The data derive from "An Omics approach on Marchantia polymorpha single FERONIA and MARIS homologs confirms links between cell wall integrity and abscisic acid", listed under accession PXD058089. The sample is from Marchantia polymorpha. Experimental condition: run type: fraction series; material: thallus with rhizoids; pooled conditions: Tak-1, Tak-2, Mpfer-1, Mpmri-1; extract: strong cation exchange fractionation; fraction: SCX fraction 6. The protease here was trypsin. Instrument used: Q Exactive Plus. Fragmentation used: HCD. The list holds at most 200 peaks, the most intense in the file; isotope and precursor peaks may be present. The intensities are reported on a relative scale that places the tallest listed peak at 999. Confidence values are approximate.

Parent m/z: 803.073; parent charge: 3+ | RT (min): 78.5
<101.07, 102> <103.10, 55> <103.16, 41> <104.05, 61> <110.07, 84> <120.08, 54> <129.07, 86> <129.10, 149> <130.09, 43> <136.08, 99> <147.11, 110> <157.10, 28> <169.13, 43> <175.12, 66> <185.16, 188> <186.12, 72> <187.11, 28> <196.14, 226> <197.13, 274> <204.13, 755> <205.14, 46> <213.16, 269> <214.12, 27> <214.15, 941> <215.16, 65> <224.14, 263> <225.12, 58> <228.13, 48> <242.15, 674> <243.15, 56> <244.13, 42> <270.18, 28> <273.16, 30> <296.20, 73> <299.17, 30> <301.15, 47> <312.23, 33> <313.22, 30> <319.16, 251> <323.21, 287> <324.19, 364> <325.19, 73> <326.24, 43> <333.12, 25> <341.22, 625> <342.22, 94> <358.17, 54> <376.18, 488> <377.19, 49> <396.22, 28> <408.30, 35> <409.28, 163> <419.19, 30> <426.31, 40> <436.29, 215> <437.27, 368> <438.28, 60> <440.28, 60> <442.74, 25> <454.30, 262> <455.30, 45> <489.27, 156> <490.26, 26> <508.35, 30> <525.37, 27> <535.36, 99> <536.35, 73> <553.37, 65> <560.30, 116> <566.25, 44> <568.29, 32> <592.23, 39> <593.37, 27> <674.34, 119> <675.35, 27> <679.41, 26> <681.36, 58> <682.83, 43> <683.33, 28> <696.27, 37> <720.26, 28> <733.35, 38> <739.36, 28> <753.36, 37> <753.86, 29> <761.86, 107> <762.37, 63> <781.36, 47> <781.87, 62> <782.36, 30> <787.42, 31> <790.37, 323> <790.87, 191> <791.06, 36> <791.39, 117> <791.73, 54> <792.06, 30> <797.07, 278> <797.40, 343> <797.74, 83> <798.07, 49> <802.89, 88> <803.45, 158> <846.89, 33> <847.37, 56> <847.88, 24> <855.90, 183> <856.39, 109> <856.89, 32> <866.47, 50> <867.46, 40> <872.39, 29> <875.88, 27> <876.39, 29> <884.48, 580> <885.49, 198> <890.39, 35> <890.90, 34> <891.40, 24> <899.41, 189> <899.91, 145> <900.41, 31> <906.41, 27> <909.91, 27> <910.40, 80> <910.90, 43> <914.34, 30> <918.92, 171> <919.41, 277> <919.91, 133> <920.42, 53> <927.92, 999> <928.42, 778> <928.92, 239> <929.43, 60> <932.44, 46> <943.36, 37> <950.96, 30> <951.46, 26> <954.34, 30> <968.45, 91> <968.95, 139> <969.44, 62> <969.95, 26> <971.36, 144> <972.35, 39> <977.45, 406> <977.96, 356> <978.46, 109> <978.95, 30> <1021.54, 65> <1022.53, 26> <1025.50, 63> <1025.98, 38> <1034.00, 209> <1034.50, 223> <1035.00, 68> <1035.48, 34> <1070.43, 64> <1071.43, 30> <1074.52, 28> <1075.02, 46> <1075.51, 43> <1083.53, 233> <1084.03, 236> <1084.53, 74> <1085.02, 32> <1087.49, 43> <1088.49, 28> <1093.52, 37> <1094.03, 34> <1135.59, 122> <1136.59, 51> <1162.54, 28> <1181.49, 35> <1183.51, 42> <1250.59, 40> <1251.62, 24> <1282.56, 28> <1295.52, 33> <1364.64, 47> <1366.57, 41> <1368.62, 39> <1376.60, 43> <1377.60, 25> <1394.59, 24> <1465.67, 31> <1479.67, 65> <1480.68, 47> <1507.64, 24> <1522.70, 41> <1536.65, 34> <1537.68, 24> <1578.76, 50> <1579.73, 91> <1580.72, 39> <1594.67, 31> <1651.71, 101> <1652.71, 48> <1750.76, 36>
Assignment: QIVLVGSMGGTNDNHPLNALGN(+0.98)GK
How sure: 0.99
Modified residues: deamidation on N22
Chemical formula: C101H167N31O35S
Intensity explained: 79%
Backbone bonds with an ion: 21 of 23
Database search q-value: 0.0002
Source protein: NAD(P)-binding domain-containing protein (AXG93_3437s1150, A0A176W1I1)
Location: 224-247
Species: Marchantia polymorpha
Neutral mass: 2406.197 Da
Fragment matches: y1 147.11, y2 204.13, y3 319.16, y4 376.18, y5 489.27, y6 560.30, y7 674.34, y8 787.42, y9 884.48, y9^2+ 442.74, y10 1021.54, y11 1135.59, y11^2+ 568.29, y13^2+ 682.83, y14^2+ 733.35, y15^2+ 761.86, y16^2+ 790.37, y17^2+ 855.90, y18^2+ 899.41, y19^2+ 927.92, y20^2+ 977.45, y21^2+ 1034.00, y22^2+ 1083.53, b2 242.15, b3 341.22, b4 454.30, b5 553.37, y1-18 129.10, y1-17 130.09, y2-18 186.12, y2-17 187.11, y3-18 301.15, y4-18 358.17, y9-17 867.46, y16-18^2+ 781.36, y17-18^2+ 846.89, y17-17^2+ 847.37, y19-18^2+ 918.92, y19-17^2+ 919.41, y20-18^2+ 968.45, y20-17^2+ 968.95, y22-18^2+ 1074.52, y22-17^2+ 1075.02, b2-18 224.14, b2-17 225.12, b3-18 323.21, b3-17 324.19, b4-18 436.29, b4-17 437.27, b5-18 535.36, b5-17 536.35, b6-17 593.37, b7-18 679.41, b15-18^2+ 753.36, a1 101.07, a2 214.15, a3 313.22, a4 426.31, a5 525.37, precursor-18^3+ 797.07, int. VG 157.10, int. IV-28 185.16, int. IV 213.16, int. LN 228.13, int. VGS 244.13, int. LVG 270.18, int. LNA 299.17, int. VLV 312.23, int. IVL 326.24, int. GSMG 333.12, int. PLNA 396.22, imm. M 104.05, imm. H 110.07, y2 isotope 205.14, a2 isotope 215.16, b2 isotope 243.15, b3-17 isotope 325.19, b3 isotope 342.22, y4 isotope 377.19, b4-17 isotope 438.28, b4 isotope 455.30, y5 isotope 490.26, y7 isotope 675.35, y13^2+ isotope 683.33, b15-18^2+ isotope 753.86, y15^2+ isotope 762.37, y16-18^2+ isotope 781.87, y16^2+ isotope 790.87, precursor-18^3+ isotope 797.40, precursor-18^3+ 2nd isotope 797.74, precursor-18^3+ 3rd isotope 798.07, y17-17^2+ isotope 847.88, y17^2+ isotope 856.39, y9 isotope 885.49, y18^2+ isotope 899.91, y18^2+ 2nd isotope 900.41, y19-17^2+ isotope 919.91, y19-17^2+ 2nd isotope 920.42, y19^2+ isotope 928.42, y19^2+ 2nd isotope 928.92, y19^2+ 3rd isotope 929.43, y20^2+ isotope 977.96, y20^2+ 2nd isotope 978.46, y10 isotope 1022.53, y21^2+ isotope 1034.50, y21^2+ 2nd isotope 1035.00, y22^2+ isotope 1084.03, y22^2+ 2nd isotope 1084.53, y22^2+ 3rd isotope 1085.02, y11 isotope 1136.59